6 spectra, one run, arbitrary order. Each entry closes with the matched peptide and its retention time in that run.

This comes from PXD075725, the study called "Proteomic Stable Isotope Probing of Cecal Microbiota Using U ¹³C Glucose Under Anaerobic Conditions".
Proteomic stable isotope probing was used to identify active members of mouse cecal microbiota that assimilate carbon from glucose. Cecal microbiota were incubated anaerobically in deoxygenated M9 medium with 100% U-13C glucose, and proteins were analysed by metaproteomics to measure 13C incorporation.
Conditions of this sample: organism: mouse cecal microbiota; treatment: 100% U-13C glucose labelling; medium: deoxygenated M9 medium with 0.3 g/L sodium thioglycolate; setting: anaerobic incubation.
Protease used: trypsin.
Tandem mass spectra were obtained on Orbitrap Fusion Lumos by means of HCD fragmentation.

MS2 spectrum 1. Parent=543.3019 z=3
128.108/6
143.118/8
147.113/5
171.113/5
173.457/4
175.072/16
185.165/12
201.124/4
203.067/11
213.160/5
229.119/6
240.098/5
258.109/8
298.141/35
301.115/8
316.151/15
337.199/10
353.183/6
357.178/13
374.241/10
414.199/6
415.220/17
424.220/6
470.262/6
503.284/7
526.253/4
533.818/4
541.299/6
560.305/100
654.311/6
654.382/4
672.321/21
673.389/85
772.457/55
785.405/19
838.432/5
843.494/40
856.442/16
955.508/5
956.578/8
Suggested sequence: DSLVEQIAVIGENLK
Probability: 99%
Peak identities: 147.113 [y1+] | 374.241 [y3+] | 503.284 [y4+] | 560.305 [y5+] | 673.389 [y6+] | 337.199 [y6++] | 772.457 [y7+] | 843.494 [y8+] | 956.578 [y9+] | 203.067 [b2+] | 316.151 [b3+] | 415.220 [b4+] | 672.321 [b6+] | 785.405 [b7+] | 856.442 [b8+] | 955.508 [b9+] | 533.818 [y10-H2O++] | 298.141 [b3-H2O+] | 526.253 [b5-H2O+] | 654.311 [b6-H2O+] | 838.432 [b8-H2O+] | 175.072 [a2+] | 143.118 [internal AV-CO] | 171.113 [internal AV] | 185.165 [internal LV-CO] | 201.124 [internal SL] | 213.160 [internal LV] | 229.119 [internal VE] | 240.098 [internal EQ-H2O] | 258.109 [internal EQ] | 301.115 [internal GEN] | 357.178 [internal VEQ] | 414.199 [internal IGEN] | 470.262 [internal LVEQ]
Retention time: 77.7 min

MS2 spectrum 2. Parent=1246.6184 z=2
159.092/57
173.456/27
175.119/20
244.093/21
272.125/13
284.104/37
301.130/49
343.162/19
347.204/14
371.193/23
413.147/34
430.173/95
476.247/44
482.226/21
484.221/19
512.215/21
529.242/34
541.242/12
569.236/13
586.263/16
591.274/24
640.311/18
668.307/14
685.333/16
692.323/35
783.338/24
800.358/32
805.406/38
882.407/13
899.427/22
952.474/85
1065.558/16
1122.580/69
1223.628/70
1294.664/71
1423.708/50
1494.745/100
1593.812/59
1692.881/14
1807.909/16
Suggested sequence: WNEVGVDVVAEATGIFLTDETAR
Probability: 99%
Peak identities: 175.119 [y1+] | 347.204 [y3+] | 476.247 [y4+] | 591.274 [y5+] | 692.323 [y6+] | 805.406 [y7+] | 952.474 [y8+] | 1065.558 [y9+] | 1122.580 [y10+] | 1223.628 [y11+] | 1294.664 [y12+] | 1423.708 [y13+] | 1494.745 [y14+] | 1593.812 [y15+] | 1692.881 [y16+] | 1807.909 [y17+] | 301.130 [b2+] | 430.173 [b3+] | 529.242 [b4+] | 586.263 [b5+] | 685.333 [b6+] | 800.358 [b7+] | 899.427 [b8+] | 284.104 [b2-NH3+] | 413.147 [b3-NH3+] | 512.215 [b4-NH3+] | 569.236 [b5-NH3+] | 668.307 [b6-NH3+] | 783.338 [b7-NH3+] | 882.407 [b8-NH3+] | 244.093 [internal NE] | 272.125 [internal GVD] | 343.162 [internal NEV] | 371.193 [internal VGVD] | 159.092 [imm W]
Retention time: 80.7 min

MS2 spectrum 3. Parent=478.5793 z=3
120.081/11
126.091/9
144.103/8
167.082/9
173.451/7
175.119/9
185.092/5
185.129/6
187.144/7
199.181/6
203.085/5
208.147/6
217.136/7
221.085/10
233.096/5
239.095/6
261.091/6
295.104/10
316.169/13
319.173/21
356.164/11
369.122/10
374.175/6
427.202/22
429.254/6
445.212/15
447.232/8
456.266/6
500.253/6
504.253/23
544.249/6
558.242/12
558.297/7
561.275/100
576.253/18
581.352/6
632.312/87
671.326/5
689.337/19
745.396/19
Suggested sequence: EMIAMLLAGGQGSR
Probability: 99%
Peak identities: 175.119 [y1+] | 319.173 [y3+] | 447.232 [y4+] | 504.253 [y5+] | 561.275 [y6+] | 632.312 [y7+] | 745.396 [y8+] | 261.091 [b2+] | 374.175 [b3+] | 445.212 [b4+] | 576.253 [b5+] | 689.337 [b6+] | 544.249 [y6-NH3+] | 356.164 [b3-H2O+] | 427.202 [b4-H2O+] | 558.242 [b5-H2O+] | 671.326 [b6-H2O+] | 233.096 [a2+] | 185.129 [internal IA] | 203.085 [internal AM] | 316.169 [internal MIA] | 429.254 [internal IAML]
Retention time: 61.2 min

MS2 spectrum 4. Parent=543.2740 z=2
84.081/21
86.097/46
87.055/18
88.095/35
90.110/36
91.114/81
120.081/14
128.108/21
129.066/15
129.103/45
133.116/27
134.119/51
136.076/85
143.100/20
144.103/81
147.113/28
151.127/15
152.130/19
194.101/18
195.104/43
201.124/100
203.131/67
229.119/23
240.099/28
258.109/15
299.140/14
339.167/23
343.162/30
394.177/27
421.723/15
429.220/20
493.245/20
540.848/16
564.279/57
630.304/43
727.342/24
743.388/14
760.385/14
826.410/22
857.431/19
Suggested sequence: DLNIHVSC[Carbamidomethyl]K
Probability: 99%
Peak identities: 147.113 [y1+] | 394.177 [y3+] | 493.245 [y4+] | 630.304 [y5+] | 743.388 [y6+] | 857.431 [y7+] | 429.220 [y7++] | 229.119 [b2+] | 343.162 [b3+] | 129.103 [y1-H2O+] | 201.124 [a2+] | 84.081 [imm K-NH3] | 86.097 [imm L/I] | 87.055 [imm N]
Retention time: 17.2 min

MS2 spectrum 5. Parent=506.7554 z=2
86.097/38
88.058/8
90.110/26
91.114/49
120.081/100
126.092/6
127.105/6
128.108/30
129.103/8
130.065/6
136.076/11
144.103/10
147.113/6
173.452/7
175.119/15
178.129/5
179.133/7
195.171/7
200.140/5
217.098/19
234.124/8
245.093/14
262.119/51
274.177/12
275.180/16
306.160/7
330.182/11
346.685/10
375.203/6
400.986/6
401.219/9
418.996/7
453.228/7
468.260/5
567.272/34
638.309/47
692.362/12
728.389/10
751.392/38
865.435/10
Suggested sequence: FNLANFMR
Probability: 99%
Peak identities: 175.119 [y1+] | 306.160 [y2+] | 453.228 [y3+] | 567.272 [y4+] | 638.309 [y5+] | 751.392 [y6+] | 865.435 [y7+] | 262.119 [b2+] | 375.203 [b3+] | 245.093 [b2-NH3+] | 234.124 [a2+] | 86.097 [imm L/I] | 120.081 [imm F]
Retention time: 60.4 min

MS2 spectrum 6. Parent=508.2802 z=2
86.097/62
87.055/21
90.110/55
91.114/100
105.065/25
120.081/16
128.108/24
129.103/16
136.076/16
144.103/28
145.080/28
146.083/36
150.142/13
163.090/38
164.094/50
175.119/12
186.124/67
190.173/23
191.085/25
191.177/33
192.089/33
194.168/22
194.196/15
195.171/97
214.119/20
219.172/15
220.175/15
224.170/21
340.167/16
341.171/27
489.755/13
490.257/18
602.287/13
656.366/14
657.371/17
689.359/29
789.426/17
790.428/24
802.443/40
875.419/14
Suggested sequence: NVLTEVQGR
Probability: 95%
Peak identities: 175.119 [y1+] | 689.359 [y6+] | 802.443 [y7+] | 214.119 [b2+] | 656.366 [b6+] | 87.055 [a1+] | 186.124 [a2+] | 86.097 [imm L/I]
Retention time: 22.4 min